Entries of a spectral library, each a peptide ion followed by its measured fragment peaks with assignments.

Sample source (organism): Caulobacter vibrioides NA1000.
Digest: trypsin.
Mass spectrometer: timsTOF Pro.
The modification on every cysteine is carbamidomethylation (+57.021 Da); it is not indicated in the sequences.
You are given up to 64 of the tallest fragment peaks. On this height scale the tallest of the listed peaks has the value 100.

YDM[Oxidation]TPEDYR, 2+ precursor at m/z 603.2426
mz[253.105]=6.5
mz[279.095]=5.1 <b2>
mz[284.170]=4.5
mz[314.207]=4.5
mz[338.180]=36.8 <y2>
mz[340.156]=6.6 <y5²⁺>
mz[342.107]=7.5
mz[346.114]=4.3
mz[362.131]=5.2
mz[364.119]=4.0 <int. DM[Oxidation]T>
mz[365.111]=5.0
mz[381.151]=4.5
mz[383.247]=6.6
mz[399.164]=4.5
mz[409.676]=4.9
mz[417.185]=5.2
mz[426.128]=12.2 <b3>
mz[427.141]=5.2
mz[432.206]=6.0
mz[432.697]=5.9
mz[433.669]=8.3
mz[440.217]=4.4
mz[449.153]=6.7
mz[453.210]=7.3 <y3>
mz[453.223]=5.2
mz[455.701]=6.1
mz[489.721]=8.3
mz[490.210]=6.7
mz[499.181]=4.6
mz[508.291]=4.4
mz[510.174]=5.5
mz[512.708]=7.8 <y8-H2O²⁺>
mz[512.724]=3.7
mz[522.223]=4.9
mz[525.278]=5.2
mz[527.176]=8.7 <b4>
mz[529.278]=4.1
mz[539.234]=6.3
mz[540.202]=6.1
mz[547.296]=7.6
mz[551.709]=8.1
mz[553.269]=7.9
mz[554.215]=4.5
mz[569.300]=3.7
mz[571.259]=5.1
mz[581.222]=3.7
mz[581.715]=11.8
mz[582.253]=3.9 <y4>
mz[585.732]=4.8
mz[587.285]=5.3
mz[591.195]=3.9
mz[595.818]=9.9
mz[641.248]=6.3
mz[679.305]=100.0 <y5>
mz[736.329]=6.5
mz[780.361]=31.6 <y6>
mz[804.317]=7.9
mz[814.441]=3.6
mz[847.388]=5.3
mz[889.393]=4.8
mz[927.390]=10.7 <y7>
mz[978.409]=3.7
mz[1042.408]=19.6 <y8>
mz[1206.619]=18.6
Confidence: secure

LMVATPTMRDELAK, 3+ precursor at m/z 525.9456
mz[203.122]=3.2
mz[208.143]=2.7
mz[217.137]=7.1 <a2>
mz[245.131]=9.4 <b2>
mz[251.148]=2.2
mz[302.156]=2.9 <int. MVA>
mz[331.233]=5.1 <y3>
mz[365.659]=4.7
mz[385.190]=2.9
mz[414.701]=2.5
mz[416.193]=2.9
mz[422.204]=2.5
mz[442.266]=2.7 <y4-H2O>
mz[442.698]=3.2
mz[444.239]=6.0
mz[450.219]=4.4
mz[451.731]=3.2
mz[459.230]=2.3
mz[482.252]=2.3 <y8²⁺>
mz[487.242]=4.7
mz[493.241]=2.5
mz[521.770]=5.4 <y9-H2O²⁺>
mz[532.216]=2.5 <int. MRDE>
mz[541.782]=2.2
mz[557.781]=3.2
mz[559.283]=5.6
mz[563.285]=2.3
mz[564.781]=2.5
mz[566.236]=2.3
mz[575.330]=2.9
mz[581.303]=14.7 <y10²⁺>
mz[586.798]=6.1
mz[595.805]=2.6
mz[599.797]=2.5
mz[601.279]=7.3 <int. PTMRD>
mz[607.812]=2.3 <y11-H2O²⁺>
mz[614.805]=2.3
mz[665.610]=2.4
mz[666.350]=27.2 <y12²⁺>
mz[683.832]=2.2
mz[730.307]=4.7
mz[831.364]=5.7
mz[843.388]=2.4
mz[849.501]=2.2
mz[862.450]=6.2 <y7>
mz[872.433]=4.6
mz[914.445]=4.9
mz[915.437]=3.4
mz[944.439]=2.8
mz[973.471]=3.2
mz[1015.487]=2.6
mz[1015.494]=5.7
mz[1016.483]=3.6
mz[1042.522]=18.1 <y9-H2O>
mz[1060.546]=100.0 <y9>
mz[1086.532]=4.7
mz[1087.522]=2.2
mz[1114.552]=5.3
mz[1161.596]=7.3 <y10>
mz[1162.596]=29.6
mz[1232.630]=39.1 <y11>
mz[1313.684]=9.2 <y12-H2O>
mz[1332.683]=14.8
mz[1462.727]=16.4 <y13>
Confidence: secure

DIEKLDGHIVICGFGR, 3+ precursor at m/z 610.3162
mz[229.120]=2.4 <b2>
mz[358.166]=2.7 <b3>
mz[368.204]=1.6
mz[385.252]=2.4
mz[404.714]=1.6 <y7²⁺>
mz[436.229]=10.9 <y4>
mz[438.696]=2.0
mz[441.229]=2.3
mz[445.717]=3.2 <b8-H2O²⁺>
mz[458.711]=1.6
mz[486.258]=4.3 <b4>
mz[497.269]=1.6
mz[497.774]=5.2
mz[528.280]=1.9
mz[529.779]=2.2 <y9²⁺>
mz[534.291]=3.5
mz[534.545]=1.7
mz[536.953]=1.6
mz[546.806]=7.6
mz[548.300]=1.7
mz[560.800]=2.6 <b10²⁺>
mz[572.315]=6.4
mz[578.286]=1.6
mz[579.299]=2.2
mz[596.258]=27.4 <y5>
mz[596.644]=2.9
mz[597.249]=4.9
mz[604.315]=6.5 <prec-H2O³⁺>
mz[616.805]=1.7
mz[623.727]=1.9
mz[624.985]=1.7
mz[631.391]=1.6
mz[632.389]=9.4
mz[634.333]=3.0
mz[652.347]=3.1
mz[672.343]=7.0 <y12²⁺>
mz[692.308]=1.9 <y6-NH3>
mz[707.413]=1.6
mz[709.343]=24.0 <y6>
mz[711.343]=9.5
mz[714.365]=3.0 <b6>
mz[759.444]=2.0
mz[771.390]=3.0 <b7>
mz[773.392]=3.1
mz[797.396]=2.6
mz[808.410]=32.8 <y7>
mz[854.404]=3.3
mz[898.930]=1.8
mz[908.446]=27.1 <b8>
mz[910.460]=2.1
mz[916.415]=3.8
mz[921.501]=4.8 <y8>
mz[936.428]=1.6
mz[964.898]=1.6
mz[1005.549]=2.3
mz[1021.526]=16.7 <b9>
mz[1116.577]=8.1
mz[1120.611]=5.3 <b10>
mz[1344.681]=3.4
mz[1471.787]=8.2 <y13>
mz[1600.818]=14.5 <y14>
mz[1724.831]=5.2
mz[1811.929]=5.6
mz[1828.933]=100.0 <prec>
Confidence: secure